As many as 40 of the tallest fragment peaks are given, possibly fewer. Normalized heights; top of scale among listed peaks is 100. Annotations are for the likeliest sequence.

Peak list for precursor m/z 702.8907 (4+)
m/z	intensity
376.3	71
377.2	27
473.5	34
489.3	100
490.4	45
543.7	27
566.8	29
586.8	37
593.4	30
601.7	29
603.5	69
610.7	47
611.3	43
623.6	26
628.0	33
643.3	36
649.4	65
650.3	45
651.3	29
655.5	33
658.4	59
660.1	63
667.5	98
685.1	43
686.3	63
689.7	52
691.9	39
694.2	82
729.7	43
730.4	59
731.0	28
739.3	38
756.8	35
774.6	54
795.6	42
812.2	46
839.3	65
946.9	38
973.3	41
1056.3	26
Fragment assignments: 376.3 y1 +K(tmt) | 489.3 y2 +L | 566.8 y8^2+ | 739.3 b12^2+ | 795.6 b13^2+ +L | 839.3 b14^2+ +S | 946.9 b16^2+ +NT | 490.4 y2 13C
Proposed sequence: (tmt)-AAVYEVDDLLSALSNTAQTQLK(tmt) - 60%
Observed mass: 2807.534 Da

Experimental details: Sample: Paratrimastix pyriformis. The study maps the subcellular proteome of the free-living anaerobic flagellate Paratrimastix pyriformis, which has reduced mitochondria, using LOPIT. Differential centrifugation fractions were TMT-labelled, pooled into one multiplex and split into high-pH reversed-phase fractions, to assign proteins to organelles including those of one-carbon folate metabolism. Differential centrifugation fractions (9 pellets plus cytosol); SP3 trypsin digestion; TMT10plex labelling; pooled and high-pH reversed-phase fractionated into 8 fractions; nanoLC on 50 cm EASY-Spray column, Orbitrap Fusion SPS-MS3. Sample details: material: cells; tmt channels: differential centrifugation subcellular fractions (LOPIT). Proteolysis was carried out with trypsin. Instrument and fragmentation method: Orbitrap Fusion, CID. Fragments were measured at unit resolution, so match them within 0.5 m/z.